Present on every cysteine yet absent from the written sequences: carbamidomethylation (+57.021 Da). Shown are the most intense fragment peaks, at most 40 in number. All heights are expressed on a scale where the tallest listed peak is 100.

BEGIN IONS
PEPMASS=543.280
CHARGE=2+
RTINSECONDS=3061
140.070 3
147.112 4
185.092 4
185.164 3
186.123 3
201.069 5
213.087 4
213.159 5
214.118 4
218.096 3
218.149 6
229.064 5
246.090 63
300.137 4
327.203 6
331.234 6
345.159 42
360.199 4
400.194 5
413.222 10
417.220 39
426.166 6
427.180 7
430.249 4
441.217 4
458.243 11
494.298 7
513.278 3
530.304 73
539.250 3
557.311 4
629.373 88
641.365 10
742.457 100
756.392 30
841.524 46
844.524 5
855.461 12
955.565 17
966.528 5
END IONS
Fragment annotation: y1 = 147.11; b2-18 = 213.09; y2 = 218.15; y3 = 331.23; b4-18 = 427.18; y4 = 494.30; y5 = 641.37; y6 = 756.39; y7 = 855.46
First choice: ETVDFYLAK 90%
Modified residues: none | Elemental formula: C51H76N10O16 | Monoisotopic mass: 1084.5441 Da | Explained intensity: 13% | Bond coverage: 7 of 8 | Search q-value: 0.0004 | Order not fixed by the main ion series: E1-T2
Looks chimeric with: MNVLVIGAGGR (2+, m/z 543.81): b2 = 246.09; b3 = 345.16; y4 = 360.20; y5 = 417.22; b4 = 458.24; y6 = 530.30; b5 = 557.31; y7 = 629.37; y8 = 742.46; y9 = 841.52; y10 = 955.57

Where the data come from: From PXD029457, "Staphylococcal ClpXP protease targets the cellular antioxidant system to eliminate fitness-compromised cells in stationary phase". The sample was prepared from Staphylococcus aureus. The enzyme used for digestion was trypsin. Instrument for these spectra: Orbitrap Fusion Lumos.